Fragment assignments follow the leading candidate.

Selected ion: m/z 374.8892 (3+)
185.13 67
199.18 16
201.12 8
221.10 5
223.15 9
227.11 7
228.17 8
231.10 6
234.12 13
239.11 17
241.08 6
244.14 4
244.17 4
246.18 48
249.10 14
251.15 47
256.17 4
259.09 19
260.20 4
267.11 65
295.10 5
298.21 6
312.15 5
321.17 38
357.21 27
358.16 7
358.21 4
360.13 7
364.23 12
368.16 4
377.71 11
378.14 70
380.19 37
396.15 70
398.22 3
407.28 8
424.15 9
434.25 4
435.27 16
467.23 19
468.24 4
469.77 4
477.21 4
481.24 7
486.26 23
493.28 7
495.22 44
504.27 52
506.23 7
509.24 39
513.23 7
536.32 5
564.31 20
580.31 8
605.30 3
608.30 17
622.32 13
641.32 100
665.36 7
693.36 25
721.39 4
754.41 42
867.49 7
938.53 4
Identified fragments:
mz,ion
185.13,b2
228.17,a3
246.18,y2
256.17,b3
298.21,int(LAL)
321.17,y5++
357.21,y3-H2O
358.16,int(EEV)
364.23,int(LIH)
377.71,y6++
378.14,int(HEE-H2O)
380.19,int(IHE)
396.15,int(HEE)
434.25,y7++
435.27,int(ALIH)
469.77,y8++
486.26,y4-H2O
493.28,int(LIHE)
495.22,int(HEEV)
504.27,y4
509.24,int(IHEE)
641.32,y5
754.41,y6
867.49,y7
938.53,y8
Rank 1: ALALIHEEVK (very strong)
Modified residues: none
Monoisotopic mass: 1121.6445 Da
Mass error: +1.2 ppm
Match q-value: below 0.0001
Measured neutral mass: 1121.646 Da
Residues the ladder does not order: A1-L2, V9-K10

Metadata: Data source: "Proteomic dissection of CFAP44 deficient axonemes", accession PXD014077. In terms of species, the sample is from Leishmania mexicana MHOM/GT/2001/U1103. Experimental condition: strain: MHOM/GT/2001/U1103 Cas9 T7; material: flagellar skeletons (axonemes) of promastigotes; genotype: parental (Cas9 T7); extract: detergent- and salt-insoluble flagellar skeleton fraction. Digested with trypsin. Acquisition details: instrument Q Exactive, fragmentation HCD.